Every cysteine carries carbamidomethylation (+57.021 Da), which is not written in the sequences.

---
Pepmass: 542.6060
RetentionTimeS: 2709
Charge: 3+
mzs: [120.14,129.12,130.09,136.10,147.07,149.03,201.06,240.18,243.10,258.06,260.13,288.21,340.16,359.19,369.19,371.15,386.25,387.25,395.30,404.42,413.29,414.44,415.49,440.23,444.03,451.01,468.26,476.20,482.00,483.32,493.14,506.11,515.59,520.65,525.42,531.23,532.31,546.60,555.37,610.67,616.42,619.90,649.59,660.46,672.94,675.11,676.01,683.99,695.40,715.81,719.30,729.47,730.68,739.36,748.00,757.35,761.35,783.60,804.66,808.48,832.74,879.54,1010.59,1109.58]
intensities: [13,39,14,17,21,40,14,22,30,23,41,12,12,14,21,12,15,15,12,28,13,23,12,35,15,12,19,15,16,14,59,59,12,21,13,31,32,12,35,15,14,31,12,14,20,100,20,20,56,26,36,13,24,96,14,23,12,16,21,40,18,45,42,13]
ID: MQQEVMALYKQEK
Confidence: very high
PTMs: none
Theoretical neutral mass: 1624.7953 Da
Precursor mass error: +0.5 ppm
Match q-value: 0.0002
From protein: Membrane protein insertase YidC (yidC, A0A7Y7QTE4)
Residues: 407-419
Order taken from the database: K10-E12
Identified fragments: 506.11 y8^2+, 695.40 y5, 879.54 y7, 1010.59 y8, 260.13 b2, 808.48 y6, 129.12 y1-H2O, 555.37 y9^2+, 440.23 y7^2+, 532.31 y4, 619.90 y10^2+, 243.10 b2-NH3, 147.07 y1, 683.99 y11^2+, 136.10 Imm-Y, 387.25 y3-NH3, 386.25 y3-H2O, 748.00 y12^2+, 616.42 b5, 1109.58 y9, 371.15 b3-NH3

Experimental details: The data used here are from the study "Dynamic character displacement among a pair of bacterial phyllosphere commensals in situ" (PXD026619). The study's record names Rhizobium sp. Leaf68 and Sphingomonas sp. Leaf257. Digestion was done with trypsin. Mass spectrometer: Orbitrap Fusion. Fragmentation method: HCD. MS2 resolution: low (0.5 m/z tolerance).